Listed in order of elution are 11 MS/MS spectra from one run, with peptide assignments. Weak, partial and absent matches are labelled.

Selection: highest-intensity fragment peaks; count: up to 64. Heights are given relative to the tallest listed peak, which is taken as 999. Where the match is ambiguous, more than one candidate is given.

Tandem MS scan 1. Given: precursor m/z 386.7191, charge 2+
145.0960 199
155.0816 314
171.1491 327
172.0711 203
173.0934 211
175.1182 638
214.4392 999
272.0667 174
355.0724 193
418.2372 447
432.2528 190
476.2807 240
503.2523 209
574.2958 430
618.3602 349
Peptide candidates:
1. GPAATSIR	0.90
Monoisotopic mass: 771.4239 Da
Explained intensity: 30%
Interpreted peaks: 175.1182 -> y1+; 618.3602 -> y6+; 155.0816 -> b2+; 476.2807 -> y4+

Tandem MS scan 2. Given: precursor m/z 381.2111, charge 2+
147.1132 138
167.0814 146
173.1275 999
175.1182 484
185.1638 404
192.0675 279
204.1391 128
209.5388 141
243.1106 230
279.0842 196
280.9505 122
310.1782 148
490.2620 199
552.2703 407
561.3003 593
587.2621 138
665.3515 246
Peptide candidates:
1. SIASIDR	0.75
2. other	0.25
Interpreted peaks: 173.1275 -> a2+; 561.3003 -> y5+; 175.1182 -> y1+; 490.2620 -> y4+

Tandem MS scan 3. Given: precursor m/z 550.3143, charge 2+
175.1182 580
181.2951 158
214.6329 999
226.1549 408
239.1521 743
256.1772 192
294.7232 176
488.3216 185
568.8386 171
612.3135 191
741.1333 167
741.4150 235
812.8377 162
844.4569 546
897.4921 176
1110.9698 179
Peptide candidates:
1. VRPGSDSLLR	0.90
Monoisotopic mass: 1098.6146 Da
Explained intensity: 46%
Interpreted peaks: 239.1521 -> b2-NH3+; 175.1182 -> y1+; 844.4569 -> y8+; 256.1772 -> b2+; 612.3135 -> b6+; 488.3216 -> y4+

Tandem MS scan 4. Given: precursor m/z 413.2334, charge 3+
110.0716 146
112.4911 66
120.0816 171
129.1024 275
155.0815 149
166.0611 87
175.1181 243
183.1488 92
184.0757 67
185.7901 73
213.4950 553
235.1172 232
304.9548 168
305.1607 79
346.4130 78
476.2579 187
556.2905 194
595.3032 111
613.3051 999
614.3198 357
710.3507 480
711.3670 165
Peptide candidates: none found

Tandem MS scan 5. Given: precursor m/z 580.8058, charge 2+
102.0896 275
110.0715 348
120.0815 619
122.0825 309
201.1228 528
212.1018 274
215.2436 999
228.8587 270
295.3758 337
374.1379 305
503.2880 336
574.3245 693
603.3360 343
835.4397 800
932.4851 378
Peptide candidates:
1. DIPGGFASGLAR	0.90
Monoisotopic mass: 1159.5986 Da
Explained intensity: 53%
Interpreted peaks: 835.4397 -> y9+; 574.3245 -> y6+; 120.0815 -> imm(F); 201.1228 -> a2+; 932.4851 -> y10+; 503.2880 -> y5+; 212.1018 -> internal-PGG

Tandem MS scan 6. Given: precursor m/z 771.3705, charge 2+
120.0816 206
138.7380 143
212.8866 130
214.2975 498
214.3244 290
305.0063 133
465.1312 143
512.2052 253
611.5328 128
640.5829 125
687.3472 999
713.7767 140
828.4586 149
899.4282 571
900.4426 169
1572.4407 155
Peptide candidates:
1. DGAGAGTIPDPFGGPGR	0.60
2. other	0.40
Interpreted peaks: 687.3472 -> y7+; 899.4282 -> y9+; 512.2052 -> b7-H2O+; 120.0816 -> imm(F)

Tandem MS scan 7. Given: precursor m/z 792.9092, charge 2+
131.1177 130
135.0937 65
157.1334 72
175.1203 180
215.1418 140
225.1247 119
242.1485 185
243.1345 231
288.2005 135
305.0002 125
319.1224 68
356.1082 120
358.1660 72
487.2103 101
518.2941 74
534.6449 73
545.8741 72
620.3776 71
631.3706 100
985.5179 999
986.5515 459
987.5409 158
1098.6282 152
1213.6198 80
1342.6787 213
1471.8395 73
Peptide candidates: no reliable match

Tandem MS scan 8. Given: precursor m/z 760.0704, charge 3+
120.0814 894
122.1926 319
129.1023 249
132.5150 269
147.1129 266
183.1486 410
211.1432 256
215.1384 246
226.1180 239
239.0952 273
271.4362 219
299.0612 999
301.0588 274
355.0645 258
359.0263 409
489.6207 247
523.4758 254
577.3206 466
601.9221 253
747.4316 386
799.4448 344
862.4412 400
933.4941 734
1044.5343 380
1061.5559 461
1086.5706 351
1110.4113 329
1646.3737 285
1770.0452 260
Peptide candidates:
1. LPPQYTVFGTIQADGLTTLDK	0.90
Monoisotopic mass: 2277.1893 Da
Explained intensity: 57%
Interpreted peaks: 120.0814 -> imm(F); 933.4941 -> y9+; 577.3206 -> y5+; 1061.5559 -> y10+; 183.1486 -> a2+; 862.4412 -> y8+; 747.4316 -> y7+; 1044.5343 -> y10-NH3+; 1086.5706 -> b10-H2O+; 799.4448 -> b7+; 147.1129 -> y1+; 211.1432 -> b2+; 129.1023 -> y1-H2O+; 215.1384 -> internal-TI; 226.1180 -> internal-PQ

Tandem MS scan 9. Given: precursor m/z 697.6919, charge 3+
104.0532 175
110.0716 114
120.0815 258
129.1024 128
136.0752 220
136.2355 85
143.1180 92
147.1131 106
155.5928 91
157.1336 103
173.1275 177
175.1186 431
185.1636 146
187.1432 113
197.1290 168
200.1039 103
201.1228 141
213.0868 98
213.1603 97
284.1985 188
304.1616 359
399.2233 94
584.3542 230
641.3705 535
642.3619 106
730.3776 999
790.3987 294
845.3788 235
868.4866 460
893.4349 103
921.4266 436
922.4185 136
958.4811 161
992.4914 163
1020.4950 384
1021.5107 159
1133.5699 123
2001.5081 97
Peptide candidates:
1. MRPYEIMVILDPTLDER	0.90
Monoisotopic mass: 2090.0540 Da
Explained intensity: 50%
Interpreted peaks: 730.3776 -> y6+; 921.4266 -> b7+; 175.1186 -> y1+; 1020.4950 -> b8+; 304.1616 -> y2+; 790.3987 -> b6+; 136.0752 -> imm(Y); 104.0532 -> imm(M); 958.4811 -> y8+; 185.1636 -> internal-VI-CO; 1133.5699 -> b9+; 893.4349 -> a7+; 213.0868 -> internal-DP; 213.1603 -> internal-VI

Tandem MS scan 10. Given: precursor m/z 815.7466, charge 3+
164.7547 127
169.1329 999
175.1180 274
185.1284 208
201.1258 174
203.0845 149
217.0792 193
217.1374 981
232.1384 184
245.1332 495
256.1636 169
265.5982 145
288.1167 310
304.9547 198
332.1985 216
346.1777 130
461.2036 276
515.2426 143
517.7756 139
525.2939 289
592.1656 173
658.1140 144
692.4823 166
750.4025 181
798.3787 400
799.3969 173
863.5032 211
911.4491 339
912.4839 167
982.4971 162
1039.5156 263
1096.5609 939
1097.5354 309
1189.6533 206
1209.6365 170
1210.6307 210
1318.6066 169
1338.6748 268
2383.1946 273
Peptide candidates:
1. LMTDIFALAMELGGAISGEHGVGR	0.99
Monoisotopic mass: 2444.2192 Da
Explained intensity: 57%
Interpreted peaks: 217.1374 -> a2+; 1096.5609 -> y12+; 245.1332 -> b2+; 798.3787 -> y8+; 911.4491 -> y9+; 525.2939 -> y5+; 461.2036 -> b4+; 175.1180 -> y1+; 1338.6748 -> y14+; 1039.5156 -> y11+; 1210.6307 -> y13+ isotope; 185.1284 -> internal-AL; 217.0792 -> internal-TD; 232.1384 -> y2+; 1209.6365 -> y13+; 256.1636 -> internal-ALA; 982.4971 -> y10+; 203.0845 -> internal-AM; 346.1777 -> b3+

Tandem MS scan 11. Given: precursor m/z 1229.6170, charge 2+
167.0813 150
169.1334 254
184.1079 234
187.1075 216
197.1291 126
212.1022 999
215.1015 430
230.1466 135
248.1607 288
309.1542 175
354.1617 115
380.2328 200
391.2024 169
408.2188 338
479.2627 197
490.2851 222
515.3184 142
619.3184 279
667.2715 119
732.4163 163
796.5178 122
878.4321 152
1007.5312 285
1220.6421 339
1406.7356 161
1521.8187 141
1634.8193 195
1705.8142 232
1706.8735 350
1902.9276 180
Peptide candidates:
1. DVMPNPVANNSVNVFQIEEITK	0.90
Monoisotopic mass: 2457.2210 Da
Explained intensity: 45%
Interpreted peaks: 215.1015 -> b2+; 1220.6421 -> y10+; 408.2188 -> internal-PNPV; 248.1607 -> y2+; 1007.5312 -> y8+; 619.3184 -> y5+; 490.2851 -> y4+; 187.1075 -> a2+; 1634.8193 -> y14+; 309.1542 -> internal-PNP; 732.4163 -> y6+; 1406.7356 -> y12+; 230.1466 -> y2-H2O+

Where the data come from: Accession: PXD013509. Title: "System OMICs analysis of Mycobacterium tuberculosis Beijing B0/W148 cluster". Taxon: Mycobacterium tuberculosis. Proteogenomic and multi-omics characterisation of Mycobacterium tuberculosis strain RUS_B0, a representative of the Beijing B0/W148 cluster, compared with reference strain H37Rv. Label-free proteomics of cultured cells was combined with genome and RNA-seq data to find expression differences, correct gene start sites and identify new genes; the H37Rv proteome came from a separate dataset. Protease for the digest: trypsin. Instrument = Q Exactive.